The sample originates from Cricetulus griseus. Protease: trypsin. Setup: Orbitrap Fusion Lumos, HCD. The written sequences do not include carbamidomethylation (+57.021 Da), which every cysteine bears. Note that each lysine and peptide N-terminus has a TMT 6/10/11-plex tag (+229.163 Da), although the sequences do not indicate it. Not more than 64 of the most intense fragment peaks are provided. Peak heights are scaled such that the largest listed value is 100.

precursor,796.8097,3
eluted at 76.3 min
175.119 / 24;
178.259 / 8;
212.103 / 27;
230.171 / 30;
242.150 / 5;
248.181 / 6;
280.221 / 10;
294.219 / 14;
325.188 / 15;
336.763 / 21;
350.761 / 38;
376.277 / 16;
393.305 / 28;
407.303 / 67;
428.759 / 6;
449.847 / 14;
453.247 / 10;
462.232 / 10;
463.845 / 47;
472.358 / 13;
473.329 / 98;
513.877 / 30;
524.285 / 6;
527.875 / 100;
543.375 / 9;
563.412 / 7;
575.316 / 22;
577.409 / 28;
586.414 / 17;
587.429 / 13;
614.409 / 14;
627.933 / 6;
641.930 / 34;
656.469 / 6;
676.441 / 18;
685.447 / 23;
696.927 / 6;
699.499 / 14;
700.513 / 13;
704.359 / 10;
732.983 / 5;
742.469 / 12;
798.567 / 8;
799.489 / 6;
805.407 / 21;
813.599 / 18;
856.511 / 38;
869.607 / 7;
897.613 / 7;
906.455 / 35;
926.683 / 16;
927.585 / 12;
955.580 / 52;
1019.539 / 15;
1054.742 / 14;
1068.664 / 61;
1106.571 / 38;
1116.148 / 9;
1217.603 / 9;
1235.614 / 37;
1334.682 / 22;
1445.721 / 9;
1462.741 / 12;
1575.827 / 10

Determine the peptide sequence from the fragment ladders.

The precursor has m/z 796.8097 and charge 3+, which gives a neutral mass of 2387.407 Da.

y ions in order from the C-terminus, measured from water plus a proton (19.018):
y1 175.119: +156.101 = R
y(n) 462.232: +287.113 = a gap that fits T + W (order open)
y(n) 575.316: +113.084 = L/I
y(n) 704.359: +129.043 = E
y(n) 805.407: +101.048 = T
y(n) 906.455: +101.048 = T
y(n) 1019.539: +113.084 = L/I
y(n) 1106.571: +87.032 = S
y(n) 1235.614: +129.043 = E
y(n) 1334.682: +99.068 = V
y(n) 1462.741: +128.059 = Q
y(n) 1575.827: +113.086 = L/I
MH+ - last y ion: 812.59 = a gap of unknown composition

With a proton (1.007) as the starting point, the b ladder from the N-terminus reads:
b1 587.429: +586.422 = K(+229.16) with the terminal +229.16
b2 700.513: +113.084 = L/I
b3 813.599: +113.086 = L/I
b4 926.683: +113.084 = L/I
b5 1054.742: +128.059 = Q

From these steps alone: KLLLQVESLTTEL[287.113 Da]R. I and L are not distinguished.

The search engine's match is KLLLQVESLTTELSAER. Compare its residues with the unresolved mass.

SAE weighs 287.112, for the gap of 287.113.
Calculated mass 2387.404 Da; observed 2387.407 Da.

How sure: 99%
Fragment annotation: 175.119 = y1 | 230.171 = intact tag | 242.150 = internal LQ | 294.219 = b1^2+ | 350.761 = b2^2+ | 407.303 = b3^2+ | 462.232 = y4 | 463.845 = b4^2+ | 527.875 = b5^2+ | 575.316 = y5 | 577.409 = b6^2+ | 587.429 = b1 | 641.930 = b7^2+ | 676.441 = b8-18^2+ | 685.447 = b8^2+ | 700.513 = b2 | 704.359 = y6 | 732.983 = b9-18^2+ | 805.407 = y7 | 813.599 = b3 | 906.455 = y8 | 926.683 = b4 | 955.580 = b13-17^2+ | 1019.539 = y9 | 1054.742 = b5 | 1106.571 = y10 | 1217.603 = y11-18 | 1235.614 = y11 | 1334.682 = y12 | 1445.721 = y13-17 | 1462.741 = y13 | 1575.827 = y14
Apparently also in the isolation window: VTIAQGGVLPNIQAVLLPK [z=3] - 376.277 = y1 | 473.329 = y2 | 543.375 = b3 | 586.414 = y3 | 614.409 = b4 | 699.499 = y4 | 742.469 = b5 | 798.567 = y5 | 799.489 = b6 | 856.511 = b7 | 869.607 = y6 | 1068.664 = b9